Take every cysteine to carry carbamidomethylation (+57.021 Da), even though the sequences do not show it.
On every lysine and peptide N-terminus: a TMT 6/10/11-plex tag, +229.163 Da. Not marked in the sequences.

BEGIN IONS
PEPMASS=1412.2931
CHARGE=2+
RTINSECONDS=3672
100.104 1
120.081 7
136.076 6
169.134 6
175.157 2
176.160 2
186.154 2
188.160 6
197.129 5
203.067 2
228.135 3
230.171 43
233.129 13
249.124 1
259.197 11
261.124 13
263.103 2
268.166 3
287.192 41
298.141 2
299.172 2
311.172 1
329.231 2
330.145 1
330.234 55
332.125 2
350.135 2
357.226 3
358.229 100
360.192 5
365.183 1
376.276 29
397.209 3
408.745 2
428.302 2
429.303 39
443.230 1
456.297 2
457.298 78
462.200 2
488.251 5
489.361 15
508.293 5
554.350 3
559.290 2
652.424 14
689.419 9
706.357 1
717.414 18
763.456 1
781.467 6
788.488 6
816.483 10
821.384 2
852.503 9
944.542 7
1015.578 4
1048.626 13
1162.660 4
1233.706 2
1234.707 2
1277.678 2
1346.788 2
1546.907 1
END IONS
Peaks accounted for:
m/z 376.276: y1 +K
m/z 489.361: y2 +L
m/z 652.424: y3 +Y
m/z 781.467: y4 +E
m/z 852.503: y5 +A
m/z 1048.626: y7 +PV
m/z 1233.706: y9 +AN
m/z 1346.788: y10 +L
m/z 1546.907: y12 +SL
m/z 287.192: b1 +G
m/z 358.229: b2 +A
m/z 457.298: b3 +V
m/z 554.350: b4 +P
m/z 717.414: b5 +Y
m/z 816.483: b6 +V
m/z 944.542: b7 +Q
m/z 1015.578: b8 +A
m/z 1277.678: b10 +FD
m/z 763.456: y4-H2O
m/z 259.197: a1
m/z 330.234: a2
m/z 429.303: a3
m/z 689.419: a5
m/z 788.488: a6
m/z 169.134: internal VP-CO
m/z 197.129: internal VP
m/z 203.067: internal DS
m/z 228.135: internal VQ
m/z 233.129: internal PY-CO
m/z 261.124: internal PY
m/z 263.103: internal FD
m/z 268.166: internal AVP
m/z 299.172: internal VQA
m/z 311.172: internal NPV
m/z 332.125: internal FDS-H2O
m/z 350.135: internal FDS
m/z 360.192: internal VPY
m/z 397.209: internal PVAE
m/z 462.200: internal QAFD
m/z 488.251: internal PYVQ
m/z 559.290: internal PYVQA
m/z 706.357: internal PYVQAF
m/z 120.081: imm(F)
m/z 136.076: imm(Y)
m/z 230.171: tag ion
m/z 1234.707: y9 M+1
Proposed sequence: GAVPYVQAFDSLLANPVAEYLK
Chance of being right: 0.99
Not ruled out: none
Modified residues: only the fixed ones | Monoisotopic mass: 2822.5624 Da | Share of listed intensity explained: 94% | Cleavages seen: 17 of 21 | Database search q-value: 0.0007 | Protein match: Adenylyl cyclase-associated protein 1 (Cap1, P40124)

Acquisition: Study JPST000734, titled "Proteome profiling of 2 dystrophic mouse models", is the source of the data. Sample source (organism): Mus musculus. Conditions of this sample: strain: C57BL/6 background; material: tibialis anterior muscle; health: mixed: healthy and Duchenne muscular dystrophy models; multiplexed genotypes: wild type, mdx, mdx52 (3 mice each); fraction: IEF fraction 43. Protease: trypsin. Fragment spectra were generated by HCD and measured on Q Exactive.